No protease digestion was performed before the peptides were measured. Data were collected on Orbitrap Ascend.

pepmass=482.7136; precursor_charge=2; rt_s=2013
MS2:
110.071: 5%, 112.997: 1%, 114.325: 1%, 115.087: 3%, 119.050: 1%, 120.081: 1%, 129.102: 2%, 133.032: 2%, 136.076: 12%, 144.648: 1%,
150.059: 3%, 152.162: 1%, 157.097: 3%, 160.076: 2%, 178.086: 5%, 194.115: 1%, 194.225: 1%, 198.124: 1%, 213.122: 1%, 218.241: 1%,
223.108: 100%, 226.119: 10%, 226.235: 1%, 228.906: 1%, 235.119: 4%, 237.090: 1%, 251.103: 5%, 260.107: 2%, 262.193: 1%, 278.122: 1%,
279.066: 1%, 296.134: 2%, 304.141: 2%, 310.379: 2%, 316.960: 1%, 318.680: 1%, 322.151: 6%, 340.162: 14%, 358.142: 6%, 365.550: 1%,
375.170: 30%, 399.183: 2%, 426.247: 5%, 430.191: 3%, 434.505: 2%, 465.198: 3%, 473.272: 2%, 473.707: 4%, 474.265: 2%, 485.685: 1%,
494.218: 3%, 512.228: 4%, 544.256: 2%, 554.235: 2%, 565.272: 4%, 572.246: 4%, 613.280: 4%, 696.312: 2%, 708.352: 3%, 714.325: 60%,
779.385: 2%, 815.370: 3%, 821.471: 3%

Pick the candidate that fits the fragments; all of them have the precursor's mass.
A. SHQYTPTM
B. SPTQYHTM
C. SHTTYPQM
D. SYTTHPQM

Candidate D: SYTTHPQM.

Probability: 0.99
Labelled peaks: 223.108 a2 | 714.325 y6 | 375.170 y3 | 340.162 internal TTH | 136.076 immonium Y | 226.119 internal PQ | 358.142 y3-NH3 | 322.151 internal TTH-H2O | 110.071 immonium H | 251.103 b2 | 512.228 y4 | 613.280 y5 | 572.246 b5-H2O | 235.119 internal HP | 473.707 parent-H2O^2+ | 430.191 y7-H2O^2+ | 150.059 y1 | 815.370 b7 | 494.218 y4-H2O | 696.312 y6-H2O | 399.183 b7-H2O^2+ | 260.107 y2-H2O | 198.124 internal PQ-CO